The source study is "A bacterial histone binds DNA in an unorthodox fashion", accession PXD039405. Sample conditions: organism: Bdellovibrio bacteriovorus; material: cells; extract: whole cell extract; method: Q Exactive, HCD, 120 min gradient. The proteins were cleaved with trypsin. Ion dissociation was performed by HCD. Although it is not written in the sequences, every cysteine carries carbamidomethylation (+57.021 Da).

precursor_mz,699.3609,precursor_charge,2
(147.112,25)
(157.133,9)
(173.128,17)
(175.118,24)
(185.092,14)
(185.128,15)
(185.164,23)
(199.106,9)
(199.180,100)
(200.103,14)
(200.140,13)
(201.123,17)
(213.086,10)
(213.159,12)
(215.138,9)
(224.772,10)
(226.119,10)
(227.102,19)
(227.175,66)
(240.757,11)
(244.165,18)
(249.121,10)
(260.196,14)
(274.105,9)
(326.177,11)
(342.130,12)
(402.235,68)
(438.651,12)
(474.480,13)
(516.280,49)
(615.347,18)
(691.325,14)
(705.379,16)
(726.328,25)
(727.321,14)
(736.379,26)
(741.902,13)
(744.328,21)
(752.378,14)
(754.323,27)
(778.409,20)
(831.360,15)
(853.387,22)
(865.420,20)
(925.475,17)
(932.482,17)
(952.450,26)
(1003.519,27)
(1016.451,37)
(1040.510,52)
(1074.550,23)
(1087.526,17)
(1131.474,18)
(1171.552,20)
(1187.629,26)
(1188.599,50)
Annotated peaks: 147.112 [y1], 199.180 [a2], 200.140 [y2-H2O], 201.123 [y2-NH3], 227.175 [b2], 402.235 [y4], 516.280 [y5], 615.347 [y6], 778.409 [y7], 925.475 [y8], 1040.510 [y9], 1171.552 [y10]
Potential peptides: {"LIMDFYVNPSAK": "99%"}
Modified residues: none
Chemical formula: C65H100N14O18S
Calculated mass: 1396.7061 Da
Mass error: +0.8 ppm
Share of listed intensity explained: 38%
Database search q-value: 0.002
Taxon: Bdellovibrio bacteriovorus
Precursor neutral mass: 1396.707 Da